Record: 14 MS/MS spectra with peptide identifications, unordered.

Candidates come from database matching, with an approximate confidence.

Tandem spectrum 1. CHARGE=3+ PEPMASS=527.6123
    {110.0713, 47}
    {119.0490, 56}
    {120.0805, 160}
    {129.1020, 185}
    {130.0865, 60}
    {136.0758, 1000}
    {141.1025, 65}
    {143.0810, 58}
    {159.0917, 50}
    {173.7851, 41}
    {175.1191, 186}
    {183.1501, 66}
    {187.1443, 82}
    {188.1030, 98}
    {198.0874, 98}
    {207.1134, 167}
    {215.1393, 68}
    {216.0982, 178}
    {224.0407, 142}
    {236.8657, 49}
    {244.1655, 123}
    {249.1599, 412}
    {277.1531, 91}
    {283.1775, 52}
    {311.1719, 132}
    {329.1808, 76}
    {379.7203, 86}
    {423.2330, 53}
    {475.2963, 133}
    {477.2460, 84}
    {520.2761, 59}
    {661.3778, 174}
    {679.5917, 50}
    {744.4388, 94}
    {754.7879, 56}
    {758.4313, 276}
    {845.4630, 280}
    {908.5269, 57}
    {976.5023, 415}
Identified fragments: imm Y (136.0758) | imm W (159.0917) | y1 (175.1191) | int TI-CO (187.1443) | int NT-CO (188.1030) | int NT-H2O (198.0874) | int TI (215.1393) | int NT (216.0982) | a2 (249.1599) | b2 (277.1531) | int LNT-H2O (311.1719) | int LNT (329.1808) | y6++ (379.7203) | y7++ (423.2330) | y4 (475.2963) | y5 (661.3778) | y6 (758.4313) | y7 (845.4630) | y8 (976.5023)
Peptide matches:
1. YLNTIMSPWATKR [0.99]
Theoretical neutral mass: 1579.8181 Da | Intensity explained: 70% | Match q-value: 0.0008

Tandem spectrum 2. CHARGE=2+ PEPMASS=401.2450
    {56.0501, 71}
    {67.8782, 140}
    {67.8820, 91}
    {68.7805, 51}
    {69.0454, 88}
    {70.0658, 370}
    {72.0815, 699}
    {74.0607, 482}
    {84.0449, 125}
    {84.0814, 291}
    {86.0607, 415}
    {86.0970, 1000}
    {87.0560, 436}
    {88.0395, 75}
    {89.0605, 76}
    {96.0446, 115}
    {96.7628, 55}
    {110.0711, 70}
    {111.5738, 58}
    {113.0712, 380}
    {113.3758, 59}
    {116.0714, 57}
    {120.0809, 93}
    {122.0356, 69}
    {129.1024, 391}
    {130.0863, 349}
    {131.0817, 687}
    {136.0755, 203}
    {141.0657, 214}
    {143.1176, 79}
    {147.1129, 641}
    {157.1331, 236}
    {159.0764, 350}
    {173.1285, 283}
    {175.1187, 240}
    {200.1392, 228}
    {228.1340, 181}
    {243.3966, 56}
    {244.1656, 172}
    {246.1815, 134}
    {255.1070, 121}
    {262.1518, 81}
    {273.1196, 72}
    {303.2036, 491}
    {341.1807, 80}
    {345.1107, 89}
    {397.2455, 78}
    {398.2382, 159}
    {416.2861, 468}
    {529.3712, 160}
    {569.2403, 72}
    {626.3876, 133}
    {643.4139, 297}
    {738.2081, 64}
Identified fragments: imm V (72.0815) | imm T (74.0607) | imm K-NH3 (84.0814) | imm L/I (86.0970) | imm N (87.0560) | y1-H2O (129.1024) | y1-NH3 (130.0863) | a2 (131.0817) | b2-H2O (141.0657) | y1 (147.1129) | b2 (159.0764) | int NL-CO (200.1392) | int NL (228.1340) | y2 (246.1815) | b3-H2O (255.1070) | b3 (273.1196) | y3 (303.2036) | int NLLG (398.2382) | y4 (416.2861) | y5 (529.3712) | y6-NH3 (626.3876) | y6 (643.4139)
Peptide matches:
1. GTNLLGVK [0.99]
Theoretical neutral mass: 800.4756 Da | Intensity explained: 66% | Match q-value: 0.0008

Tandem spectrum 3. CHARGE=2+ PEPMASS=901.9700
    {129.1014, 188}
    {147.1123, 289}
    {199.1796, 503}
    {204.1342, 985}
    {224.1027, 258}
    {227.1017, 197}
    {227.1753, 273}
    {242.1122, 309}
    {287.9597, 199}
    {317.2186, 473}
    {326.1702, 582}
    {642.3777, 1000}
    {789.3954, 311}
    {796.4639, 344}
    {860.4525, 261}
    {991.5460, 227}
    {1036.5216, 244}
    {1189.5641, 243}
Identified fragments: y1-H2O (129.1014) | y1 (147.1123) | a2 (199.1796) | y2 (204.1342) | int GPS-H2O (224.1027) | int PE (227.1017) | b2 (227.1753) | int GPS (242.1122) | y3 (317.2186) | int PEV (326.1702) | y6 (642.3777) | y8 (860.4525)
Peptide matches:
1. ILGPSFAQEAM[Oxidation]PEVIGK [0.90]
Theoretical neutral mass: 1801.9284 Da | Intensity explained: 77% | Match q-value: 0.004

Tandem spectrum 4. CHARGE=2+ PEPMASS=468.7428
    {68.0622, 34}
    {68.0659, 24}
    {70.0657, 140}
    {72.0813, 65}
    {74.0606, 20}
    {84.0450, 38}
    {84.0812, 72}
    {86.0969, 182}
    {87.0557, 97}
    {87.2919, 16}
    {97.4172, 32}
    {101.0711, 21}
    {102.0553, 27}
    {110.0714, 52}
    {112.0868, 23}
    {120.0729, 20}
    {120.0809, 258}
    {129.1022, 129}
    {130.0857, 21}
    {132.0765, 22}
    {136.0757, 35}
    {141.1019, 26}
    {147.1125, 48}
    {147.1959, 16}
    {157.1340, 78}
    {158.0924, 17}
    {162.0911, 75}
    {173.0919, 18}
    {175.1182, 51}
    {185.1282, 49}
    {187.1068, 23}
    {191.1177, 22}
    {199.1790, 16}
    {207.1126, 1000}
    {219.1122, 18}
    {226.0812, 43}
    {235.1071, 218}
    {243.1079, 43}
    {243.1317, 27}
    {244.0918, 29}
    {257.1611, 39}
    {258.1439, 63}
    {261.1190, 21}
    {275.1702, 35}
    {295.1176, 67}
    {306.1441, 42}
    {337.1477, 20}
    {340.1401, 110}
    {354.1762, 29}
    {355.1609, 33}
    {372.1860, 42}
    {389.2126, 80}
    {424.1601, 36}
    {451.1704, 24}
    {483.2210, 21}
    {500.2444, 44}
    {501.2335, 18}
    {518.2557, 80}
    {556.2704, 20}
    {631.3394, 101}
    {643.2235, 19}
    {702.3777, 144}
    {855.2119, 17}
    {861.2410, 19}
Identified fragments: imm E-H2O (84.0450) | imm K-NH3 (84.0812) | imm L/I (86.0969) | imm N (87.0557) | imm Q (101.0711) | imm E (102.0553) | imm F (120.0809) | y1-H2O (129.1022) | y1-NH3 (130.0857) | y1 (147.1125) | int AL-CO (157.1340) | int AL (185.1282) | int FA-CO (191.1177) | a2 (207.1126) | int FA (219.1122) | int EN-H2O (226.0812) | b2 (235.1071) | int NQ (243.1079) | int LE (243.1317) | int EN (244.0918) | y2-H2O (257.1611) | y2-NH3 (258.1439) | y2 (275.1702) | b3 (306.1441) | y3-NH3 (372.1860) | y3 (389.2126) | y4-H2O (500.2444) | y4-NH3 (501.2335) | y4 (518.2557) | y5 (631.3394) | y6 (702.3777)
Peptide matches:
1. SFALENQK [0.99]
Theoretical neutral mass: 935.4712 Da | Intensity explained: 73% | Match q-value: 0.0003

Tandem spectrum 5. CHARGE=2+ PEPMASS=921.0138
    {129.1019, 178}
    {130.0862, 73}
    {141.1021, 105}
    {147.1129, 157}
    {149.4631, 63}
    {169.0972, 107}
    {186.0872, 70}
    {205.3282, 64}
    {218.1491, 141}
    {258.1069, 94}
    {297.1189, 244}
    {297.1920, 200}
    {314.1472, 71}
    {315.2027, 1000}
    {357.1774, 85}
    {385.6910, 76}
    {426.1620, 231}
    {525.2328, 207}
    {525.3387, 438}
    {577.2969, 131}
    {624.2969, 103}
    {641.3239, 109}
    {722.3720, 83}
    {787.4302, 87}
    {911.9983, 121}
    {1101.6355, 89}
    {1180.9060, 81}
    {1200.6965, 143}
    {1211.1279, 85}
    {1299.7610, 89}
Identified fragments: y1-H2O (129.1019) | y1-NH3 (130.0862) | int PA-CO (141.1021) | y1 (147.1129) | int PA (169.0972) | b2 (186.0872) | y2 (218.1491) | int QE (258.1069) | b3-NH3 (297.1189) | y3-H2O (297.1920) | b3 (314.1472) | y3 (315.2027) | int QEV (357.1774) | b4-NH3 (426.1620) | b5-NH3 (525.2328) | y5 (525.3387) | b6-NH3 (624.2969) | b6 (641.3239) | precursor-H2O++ (911.9983) | y10 (1101.6355) | y11 (1200.6965) | y12 (1299.7610)
Peptide matches:
1. QGQEVVVKDGYIPLPAK [0.99]
Theoretical neutral mass: 1840.0094 Da | Intensity explained: 86% | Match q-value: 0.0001

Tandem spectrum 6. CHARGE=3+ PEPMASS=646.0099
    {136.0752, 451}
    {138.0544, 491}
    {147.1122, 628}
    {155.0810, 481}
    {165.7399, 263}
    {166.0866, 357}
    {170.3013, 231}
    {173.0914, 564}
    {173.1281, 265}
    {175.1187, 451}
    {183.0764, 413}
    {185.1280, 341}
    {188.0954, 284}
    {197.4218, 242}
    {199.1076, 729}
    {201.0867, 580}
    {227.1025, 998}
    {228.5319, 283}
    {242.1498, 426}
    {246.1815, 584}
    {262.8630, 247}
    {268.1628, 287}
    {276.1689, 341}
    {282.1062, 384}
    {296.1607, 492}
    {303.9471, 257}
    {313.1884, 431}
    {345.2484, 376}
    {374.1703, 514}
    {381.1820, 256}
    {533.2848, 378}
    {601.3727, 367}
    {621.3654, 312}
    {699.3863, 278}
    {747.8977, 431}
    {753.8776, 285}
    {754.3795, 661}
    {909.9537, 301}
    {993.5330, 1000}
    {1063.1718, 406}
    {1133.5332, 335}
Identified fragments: imm Y (136.0752) | y1 (147.1122) | a2 (173.0914) | y3++ (173.1281) | b2-H2O (183.0764) | b2 (201.0867) | y2 (246.1815) | b3-H2O (296.1607) | int ALQ (313.1884) | y3 (345.2484) | int PEF (374.1703) | y5 (601.3727) | y12++ (747.8977) | y8 (993.5330)
Peptide matches:
1. EALQPEFKTYQQQVVK [0.99]
Theoretical neutral mass: 1935.0102 Da | Intensity explained: 41% | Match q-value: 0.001

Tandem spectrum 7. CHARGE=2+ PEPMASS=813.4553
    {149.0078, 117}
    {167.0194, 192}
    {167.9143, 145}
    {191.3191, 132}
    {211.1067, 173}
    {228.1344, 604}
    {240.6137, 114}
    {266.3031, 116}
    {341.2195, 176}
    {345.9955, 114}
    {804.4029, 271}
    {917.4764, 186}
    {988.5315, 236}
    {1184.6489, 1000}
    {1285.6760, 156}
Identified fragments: b2-NH3 (211.1067) | b2 (228.1344) | b3 (341.2195) | y8 (804.4029) | y9 (917.4764) | y10 (988.5315) | y12 (1184.6489) | y13 (1285.6760)
Peptide matches:
1. VQLTPVALAEGMAVAR [0.90]
Theoretical neutral mass: 1624.8971 Da | Intensity explained: 75% | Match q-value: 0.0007

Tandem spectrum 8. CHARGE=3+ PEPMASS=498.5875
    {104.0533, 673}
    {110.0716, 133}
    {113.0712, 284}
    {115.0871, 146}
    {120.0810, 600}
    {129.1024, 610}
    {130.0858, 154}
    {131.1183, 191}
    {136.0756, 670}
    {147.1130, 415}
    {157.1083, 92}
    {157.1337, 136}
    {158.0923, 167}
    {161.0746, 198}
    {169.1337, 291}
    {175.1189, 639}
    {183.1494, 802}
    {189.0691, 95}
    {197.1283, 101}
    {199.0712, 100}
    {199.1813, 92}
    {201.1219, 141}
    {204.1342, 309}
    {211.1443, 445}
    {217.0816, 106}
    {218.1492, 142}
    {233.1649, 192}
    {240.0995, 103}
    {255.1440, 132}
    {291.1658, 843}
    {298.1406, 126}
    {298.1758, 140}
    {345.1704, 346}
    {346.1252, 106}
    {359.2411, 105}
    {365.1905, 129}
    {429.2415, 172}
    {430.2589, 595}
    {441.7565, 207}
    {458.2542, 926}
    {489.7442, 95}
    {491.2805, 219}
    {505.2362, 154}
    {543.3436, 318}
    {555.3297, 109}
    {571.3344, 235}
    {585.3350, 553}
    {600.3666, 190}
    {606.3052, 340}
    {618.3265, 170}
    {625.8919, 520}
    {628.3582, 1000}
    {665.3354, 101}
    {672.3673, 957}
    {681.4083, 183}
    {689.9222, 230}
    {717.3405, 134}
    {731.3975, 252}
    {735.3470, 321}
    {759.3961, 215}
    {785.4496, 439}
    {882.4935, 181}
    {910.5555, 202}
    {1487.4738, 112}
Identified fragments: imm M (104.0533) | y1-H2O (129.1024) | y1-NH3 (130.0858) | y1 (147.1130) | y2 (204.1342) | y3 (291.1658) | b3 (345.1704) | int EDT (346.1252) | a4 (430.2589) | b4 (458.2542) | y5 (491.2805) | a5 (543.3436) | b5 (571.3344) | a6 (600.3666) | y6 (606.3052) | b6 (628.3582) | y7-H2O (717.3405) | y7 (735.3470) | b7 (759.3961)
Peptide matches:
1. RGMILGMEDTVSGK [0.99]
Theoretical neutral mass: 1492.7378 Da | Intensity explained: 42% | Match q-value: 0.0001

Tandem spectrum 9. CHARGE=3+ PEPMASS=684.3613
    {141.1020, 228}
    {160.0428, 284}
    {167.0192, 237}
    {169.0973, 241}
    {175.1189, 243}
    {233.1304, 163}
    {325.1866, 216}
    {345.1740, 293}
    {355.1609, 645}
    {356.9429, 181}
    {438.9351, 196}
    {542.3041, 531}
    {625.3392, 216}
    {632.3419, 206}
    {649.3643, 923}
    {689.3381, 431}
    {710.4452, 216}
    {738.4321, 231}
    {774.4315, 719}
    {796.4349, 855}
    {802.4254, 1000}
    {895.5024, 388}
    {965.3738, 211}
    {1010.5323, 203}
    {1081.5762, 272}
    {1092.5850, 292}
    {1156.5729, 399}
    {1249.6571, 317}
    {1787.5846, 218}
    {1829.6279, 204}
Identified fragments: int PA-CO (141.1020) | int PA (169.0973) | y1 (175.1189) | y5++ (325.1866) | b6++ (345.1740) | int PAAD (355.1609) | b5 (542.3041) | y11++ (625.3392) | y5-NH3 (632.3419) | y5 (649.3643) | b6 (689.3381) | a7 (774.4315) | y6 (796.4349) | b7 (802.4254) | y7 (895.5024) | y8 (1010.5323) | y9 (1081.5762) | b11-CH4SO (1092.5850) | b11 (1156.5729) | y11 (1249.6571)
Peptide matches:
1. RSVQAM[Oxidation]LPAADVFPYTIR [0.99]
Theoretical neutral mass: 2050.0670 Da | Intensity explained: 80% | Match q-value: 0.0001

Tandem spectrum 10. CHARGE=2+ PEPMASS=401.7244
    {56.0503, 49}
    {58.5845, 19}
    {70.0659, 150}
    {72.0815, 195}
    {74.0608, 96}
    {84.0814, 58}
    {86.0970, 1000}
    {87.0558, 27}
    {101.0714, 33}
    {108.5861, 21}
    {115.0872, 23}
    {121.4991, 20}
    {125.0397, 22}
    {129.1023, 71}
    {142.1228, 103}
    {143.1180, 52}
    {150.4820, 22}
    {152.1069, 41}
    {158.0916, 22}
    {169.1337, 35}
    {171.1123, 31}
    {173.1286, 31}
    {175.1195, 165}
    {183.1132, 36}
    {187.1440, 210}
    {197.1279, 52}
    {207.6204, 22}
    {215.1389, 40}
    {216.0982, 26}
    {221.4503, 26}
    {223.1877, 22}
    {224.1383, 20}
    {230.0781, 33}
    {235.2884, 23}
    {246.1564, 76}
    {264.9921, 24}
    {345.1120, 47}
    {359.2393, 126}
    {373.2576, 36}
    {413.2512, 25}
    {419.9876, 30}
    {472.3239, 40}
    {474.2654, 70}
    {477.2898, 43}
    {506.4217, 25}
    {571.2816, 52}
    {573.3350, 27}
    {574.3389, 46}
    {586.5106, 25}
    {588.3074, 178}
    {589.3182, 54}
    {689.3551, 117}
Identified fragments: imm T (74.0608) | imm L/I (86.0970) | imm N (87.0558) | y1-NH3 (158.0916) | y1 (175.1195) | a2 (187.1440) | b2-H2O (197.1279) | b2 (215.1389) | int TN (216.0982) | int ND (230.0781) | y2 (246.1564) | y3 (359.2393) | y4 (474.2654) | y5-NH3 (571.2816) | y5 (588.3074) | y6 (689.3551)
Peptide matches:
1. LTNDIAR [0.99]
Theoretical neutral mass: 801.4345 Da | Intensity explained: 60% | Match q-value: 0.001

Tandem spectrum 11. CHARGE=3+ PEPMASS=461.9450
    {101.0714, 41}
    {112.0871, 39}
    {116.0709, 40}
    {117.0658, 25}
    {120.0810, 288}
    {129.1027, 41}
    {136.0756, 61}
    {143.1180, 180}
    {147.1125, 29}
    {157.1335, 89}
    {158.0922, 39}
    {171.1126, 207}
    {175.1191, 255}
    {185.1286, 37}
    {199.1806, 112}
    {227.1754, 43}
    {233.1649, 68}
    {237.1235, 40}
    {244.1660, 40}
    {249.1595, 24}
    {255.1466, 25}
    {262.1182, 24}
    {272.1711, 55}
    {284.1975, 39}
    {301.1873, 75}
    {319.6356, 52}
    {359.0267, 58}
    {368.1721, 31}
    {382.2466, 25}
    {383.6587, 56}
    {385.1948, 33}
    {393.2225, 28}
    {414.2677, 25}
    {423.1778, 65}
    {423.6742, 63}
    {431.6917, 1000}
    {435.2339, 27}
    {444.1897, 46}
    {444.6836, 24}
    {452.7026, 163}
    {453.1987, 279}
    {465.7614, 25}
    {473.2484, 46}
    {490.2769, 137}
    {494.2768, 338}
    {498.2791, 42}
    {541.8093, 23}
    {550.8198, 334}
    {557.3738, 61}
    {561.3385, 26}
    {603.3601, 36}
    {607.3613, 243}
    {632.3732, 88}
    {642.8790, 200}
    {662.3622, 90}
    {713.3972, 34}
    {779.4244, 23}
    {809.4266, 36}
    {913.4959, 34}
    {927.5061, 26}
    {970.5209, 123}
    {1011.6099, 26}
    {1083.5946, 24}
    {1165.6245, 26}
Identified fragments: imm R-NH3 (112.0871) | imm F (120.0810) | a2 (143.1180) | int AI-CO (157.1335) | y1-NH3 (158.0922) | b2 (171.1126) | y1 (175.1191) | int AI (185.1286) | int II-CO (199.1806) | int II (227.1754) | b3 (284.1975) | int GGNR (385.1948) | y3 (393.2225) | y8++ (465.7614) | y4-NH3 (473.2484) | y4 (490.2769) | y9++ (494.2768) | y10++ (550.8198) | y5 (603.3601) | y11++ (607.3613) | y12++ (642.8790) | y8-NH3 (913.4959) | y9-NH3 (970.5209) | y10-NH3 (1083.5946)
Peptide matches:
1. VAIIGGNRIPFAR [0.90]
2. VAILGGNRIPFAR [0.10]
I/L variants: identical fragment masses.
Theoretical neutral mass: 1382.8147 Da | Intensity explained: 49% | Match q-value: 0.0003

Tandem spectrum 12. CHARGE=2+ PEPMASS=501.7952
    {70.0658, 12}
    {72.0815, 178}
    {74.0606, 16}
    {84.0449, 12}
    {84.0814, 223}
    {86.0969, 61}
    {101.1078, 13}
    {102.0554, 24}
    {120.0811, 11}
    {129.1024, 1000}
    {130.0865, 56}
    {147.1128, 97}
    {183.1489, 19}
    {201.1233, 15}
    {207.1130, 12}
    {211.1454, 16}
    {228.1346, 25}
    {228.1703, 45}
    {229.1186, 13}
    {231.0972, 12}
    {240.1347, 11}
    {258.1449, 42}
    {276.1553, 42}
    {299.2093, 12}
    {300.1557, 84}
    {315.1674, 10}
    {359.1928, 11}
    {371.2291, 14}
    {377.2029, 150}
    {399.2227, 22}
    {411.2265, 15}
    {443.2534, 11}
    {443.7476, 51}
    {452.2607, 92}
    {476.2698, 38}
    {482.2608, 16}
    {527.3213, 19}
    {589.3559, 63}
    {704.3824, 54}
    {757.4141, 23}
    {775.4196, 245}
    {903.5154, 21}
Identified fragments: imm V (72.0815) | imm T (74.0606) | imm E-H2O (84.0449) | imm K-NH3 (84.0814) | imm L/I (86.0969) | imm K (101.1078) | imm E (102.0554) | y1-H2O (129.1024) | y1-NH3 (130.0865) | y1 (147.1128) | int VT (201.1233) | b2-NH3 (211.1454) | b2 (228.1703) | int DL (229.1186) | int TE (231.0972) | y2-H2O (258.1449) | y2 (276.1553) | b3 (299.2093) | int ADL (300.1557) | int KAD (315.1674) | y3-H2O (359.1928) | y3 (377.2029) | int ADLV (399.2227) | y8-H2O++ (443.2534) | y8-NH3++ (443.7476) | y8++ (452.2607) | y4 (476.2698) | b5 (527.3213) | y5 (589.3559) | y6 (704.3824) | y7-H2O (757.4141) | y7 (775.4196) | y8 (903.5154)
Peptide matches:
1. VKADLVTEK [0.99]
Theoretical neutral mass: 1001.5757 Da | Intensity explained: 95% | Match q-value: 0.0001

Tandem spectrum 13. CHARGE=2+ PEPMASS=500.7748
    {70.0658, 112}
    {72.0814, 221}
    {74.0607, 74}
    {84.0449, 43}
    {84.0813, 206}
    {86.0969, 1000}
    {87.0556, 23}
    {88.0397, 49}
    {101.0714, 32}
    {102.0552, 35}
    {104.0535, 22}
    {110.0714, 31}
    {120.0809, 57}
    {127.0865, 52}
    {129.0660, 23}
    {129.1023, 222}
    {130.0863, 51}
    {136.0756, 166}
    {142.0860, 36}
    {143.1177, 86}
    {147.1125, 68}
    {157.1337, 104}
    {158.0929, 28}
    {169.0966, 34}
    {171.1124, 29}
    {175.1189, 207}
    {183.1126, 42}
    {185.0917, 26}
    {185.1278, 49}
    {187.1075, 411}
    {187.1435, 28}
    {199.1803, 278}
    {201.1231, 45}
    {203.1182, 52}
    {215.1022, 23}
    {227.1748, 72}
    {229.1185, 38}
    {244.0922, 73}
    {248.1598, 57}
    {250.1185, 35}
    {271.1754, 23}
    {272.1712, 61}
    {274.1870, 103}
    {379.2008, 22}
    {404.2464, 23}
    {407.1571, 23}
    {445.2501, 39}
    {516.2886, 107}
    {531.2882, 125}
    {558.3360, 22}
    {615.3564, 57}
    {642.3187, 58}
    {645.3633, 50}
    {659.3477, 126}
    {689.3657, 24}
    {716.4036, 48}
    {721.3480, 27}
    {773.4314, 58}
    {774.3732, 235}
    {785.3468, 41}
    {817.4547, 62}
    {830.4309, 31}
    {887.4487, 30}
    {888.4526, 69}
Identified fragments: imm V (72.0814) | imm E-H2O (84.0449) | imm L/I (86.0969) | imm D (88.0397) | imm Q (101.0714) | imm E (102.0552) | int GA (129.0660) | y1-NH3 (158.0929) | y1 (175.1189) | a2 (199.1803) | int LD-CO (201.1231) | b2 (227.1748) | int LD (229.1185) | int DQ (244.0922) | y2 (274.1870) | y5 (531.2882) | y6-NH3 (642.3187) | y6 (659.3477) | y7 (774.3732) | y8 (887.4487)
Peptide matches:
1. LLDQGAEVR [0.99]
Theoretical neutral mass: 999.5349 Da | Intensity explained: 49% | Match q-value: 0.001

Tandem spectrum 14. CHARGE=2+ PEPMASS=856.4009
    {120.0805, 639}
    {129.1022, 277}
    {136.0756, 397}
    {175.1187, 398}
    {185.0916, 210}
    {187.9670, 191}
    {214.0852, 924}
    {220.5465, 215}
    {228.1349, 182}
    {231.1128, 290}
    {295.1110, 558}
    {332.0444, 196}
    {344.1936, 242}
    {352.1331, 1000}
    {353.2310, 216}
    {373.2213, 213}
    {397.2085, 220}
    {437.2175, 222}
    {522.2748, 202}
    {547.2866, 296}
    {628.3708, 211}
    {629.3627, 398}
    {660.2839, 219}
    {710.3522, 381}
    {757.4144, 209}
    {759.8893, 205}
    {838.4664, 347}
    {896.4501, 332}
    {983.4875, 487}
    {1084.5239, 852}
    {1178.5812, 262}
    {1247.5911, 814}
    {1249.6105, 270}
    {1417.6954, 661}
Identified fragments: imm F (120.0805) | imm Y (136.0756) | y1 (175.1187) | b2-CH4SO (231.1128) | b2 (295.1110) | y3-NH3 (344.1936) | b3 (352.1331) | y5 (547.2866) | y6 (710.3522) | y8 (896.4501) | y9 (983.4875) | y10 (1084.5239) | y11 (1247.5911) | y13 (1417.6954)
Peptide matches:
1. FM[Oxidation]GLYTSSVYGESVR [0.99]
Theoretical neutral mass: 1710.7923 Da | Intensity explained: 58% | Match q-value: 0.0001

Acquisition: Digestion: trypsin. Instrument = Q Exactive; fragmentation = HCD.